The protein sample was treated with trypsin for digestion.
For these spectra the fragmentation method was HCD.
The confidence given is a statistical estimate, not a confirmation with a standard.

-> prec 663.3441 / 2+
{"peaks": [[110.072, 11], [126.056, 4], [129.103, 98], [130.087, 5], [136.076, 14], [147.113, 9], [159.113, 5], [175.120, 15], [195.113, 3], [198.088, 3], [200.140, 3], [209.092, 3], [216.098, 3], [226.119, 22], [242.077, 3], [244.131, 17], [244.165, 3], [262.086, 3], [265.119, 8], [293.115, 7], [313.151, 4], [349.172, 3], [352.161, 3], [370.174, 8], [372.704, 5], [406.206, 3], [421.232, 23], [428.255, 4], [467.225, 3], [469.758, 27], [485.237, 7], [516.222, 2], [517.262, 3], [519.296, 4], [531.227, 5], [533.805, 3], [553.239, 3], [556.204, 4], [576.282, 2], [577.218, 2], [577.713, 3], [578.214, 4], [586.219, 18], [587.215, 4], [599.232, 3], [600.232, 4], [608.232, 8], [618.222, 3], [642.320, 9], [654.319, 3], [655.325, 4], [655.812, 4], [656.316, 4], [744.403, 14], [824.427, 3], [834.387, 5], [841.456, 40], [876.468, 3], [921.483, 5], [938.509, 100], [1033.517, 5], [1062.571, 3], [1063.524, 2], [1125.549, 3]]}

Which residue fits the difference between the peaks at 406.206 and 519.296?
Taking the difference yields 113.090, in agreement with leucine or isoleucine (L/I), residue mass 113.084.

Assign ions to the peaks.
938.509 -> y9, 841.456 -> y8, 469.758 -> y9²⁺, 421.232 -> y8²⁺, 226.119 -> internal-PQ, 244.131 -> internal-DK, 175.120 -> y1, 744.403 -> y7, 370.174 -> b4-H2O, 485.237 -> b5, 921.483 -> y9-NH3, 372.704 -> y7²⁺, 519.296 -> y5, 242.077 -> b3-H2O, 406.206 -> y4, 824.427 -> y8-NH3, 467.225 -> b5-H2O, 195.113 -> internal-PP, 533.805 -> y10²⁺

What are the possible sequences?
GSDKPPPQLGSSR (0.99)